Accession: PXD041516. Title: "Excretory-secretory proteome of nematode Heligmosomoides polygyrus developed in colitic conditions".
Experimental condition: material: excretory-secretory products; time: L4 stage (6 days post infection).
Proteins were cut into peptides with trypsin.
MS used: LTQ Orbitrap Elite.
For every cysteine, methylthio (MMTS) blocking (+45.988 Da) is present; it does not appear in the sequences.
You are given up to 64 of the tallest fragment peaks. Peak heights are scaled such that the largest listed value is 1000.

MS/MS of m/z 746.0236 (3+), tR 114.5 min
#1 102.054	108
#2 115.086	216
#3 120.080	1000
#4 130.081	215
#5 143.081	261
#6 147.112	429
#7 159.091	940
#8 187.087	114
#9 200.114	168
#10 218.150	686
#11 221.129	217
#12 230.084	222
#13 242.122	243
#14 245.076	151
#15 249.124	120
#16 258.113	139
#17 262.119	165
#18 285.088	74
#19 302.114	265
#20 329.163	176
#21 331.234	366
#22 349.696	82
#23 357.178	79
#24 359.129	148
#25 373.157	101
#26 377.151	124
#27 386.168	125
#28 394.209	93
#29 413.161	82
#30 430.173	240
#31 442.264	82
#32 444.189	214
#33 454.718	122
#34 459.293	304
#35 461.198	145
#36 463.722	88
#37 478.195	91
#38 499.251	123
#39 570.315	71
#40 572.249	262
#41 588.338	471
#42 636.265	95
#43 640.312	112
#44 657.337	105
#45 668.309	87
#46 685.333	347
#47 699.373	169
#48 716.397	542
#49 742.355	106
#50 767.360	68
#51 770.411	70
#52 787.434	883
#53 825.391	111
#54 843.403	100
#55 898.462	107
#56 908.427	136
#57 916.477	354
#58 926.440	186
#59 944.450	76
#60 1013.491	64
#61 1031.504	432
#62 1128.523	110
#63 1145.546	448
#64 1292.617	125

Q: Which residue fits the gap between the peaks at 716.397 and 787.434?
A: The residue matching the gap of 71.037 is alanine (A), residue mass 71.037.

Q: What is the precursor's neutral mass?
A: The expression (m/z − 1.00728) × 3 evaluates to 2235.049 Da.

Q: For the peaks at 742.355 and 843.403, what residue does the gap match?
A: Gap 101.048: threonine (T), residue mass 101.048.

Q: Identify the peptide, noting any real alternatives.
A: AAWDQLGTTFNDEAQQ(deam)QLAK (probable, 95%)

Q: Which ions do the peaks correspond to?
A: 120.08 immonium F; 159.09 immonium W; 787.43 y7; 218.15 y2; 716.40 y6; 588.34 y5; 1145.55 y10; 1031.50 y9; 147.11 y1; 331.23 y3; 916.48 y8; 685.33 b6; 459.29 y4; 302.11 internal WD; 572.25 b5; 143.08 b2; 430.17 internal WDQ; 221.13 internal TF-CO; 115.09 a2; 444.19 b4; 926.44 b9-H2O; 329.16 b3; 699.37 y6-NH3; 262.12 internal FN; 245.08 internal DE; 1292.62 y11; 386.17 internal QQ(deam)Q; 499.25 internal QQ(deam)QL; 249.12 internal TF; 825.39 b8-H2O; 1128.52 y10-NH3; 102.05 immonium E; 898.46 y8-H2O; 742.36 b7; 657.34 a6; 843.40 b8; 478.20 internal TFND; 668.31 b6-NH3; 442.26 y4-NH3; 357.18 internal DQL; 944.45 b9; 770.41 y7-NH3; 767.36 y14-H2O^2; 1013.49 y9-H2O

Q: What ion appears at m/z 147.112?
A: m/z: 147.112 | Ion: y1 | Description: the last residue (K), charge 1+

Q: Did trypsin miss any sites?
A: None present.

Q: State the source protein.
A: GLOBIN domain-containing protein (HPBE_LOCUS14590, A0A183G0G6), residues 151 to 170; it is shared, with other genes numbering 3.

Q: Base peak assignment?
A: The peak at m/z 120.080 is assigned to immonium F, which represents the immonium ion of phenylalanine.